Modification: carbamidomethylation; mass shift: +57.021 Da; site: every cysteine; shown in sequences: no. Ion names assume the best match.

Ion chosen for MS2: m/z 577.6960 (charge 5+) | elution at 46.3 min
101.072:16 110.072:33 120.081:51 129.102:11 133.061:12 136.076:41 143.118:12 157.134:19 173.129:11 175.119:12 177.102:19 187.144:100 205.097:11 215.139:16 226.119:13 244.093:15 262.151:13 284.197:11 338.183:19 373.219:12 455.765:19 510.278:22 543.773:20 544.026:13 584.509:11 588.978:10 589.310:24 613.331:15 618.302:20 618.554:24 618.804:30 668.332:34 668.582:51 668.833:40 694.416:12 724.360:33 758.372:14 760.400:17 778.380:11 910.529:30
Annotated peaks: a2 (187.14), immonium F (120.08), immonium Y (136.08), internal-PELRDG (668.33), immonium H (110.07), y4 (510.28), internal-SLH (338.18), immonium Q (101.07), b2 (215.14), y3 (373.22), y1 (175.12), y19+++ (778.38), y15+++ (588.98)
Possible identities:
* TLSLHYFEEPELRDGFVQNVHTPR (confidence 0.90)
Calculated mass: 2883.4304 Da | Precursor mass error: +4.6 ppm | Protein: Cleavage and polyadenylation specificity factor subunit 1 (CPSF1, Q10570) | Precursor neutral mass: 2883.444 Da | Stretches of unproven order: T1-L2, S3-H5, Y6-E9, P10-V20, T22-P23

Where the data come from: Sample from Homo sapiens. The sample: strain: HEK293T; medium: DMEM with 10% fetal calf serum and 2 mM glutamine; method: Q Exactive, HCD, label-free. The digesting enzyme was trypsin. Tandem mass spectra were obtained by HCD.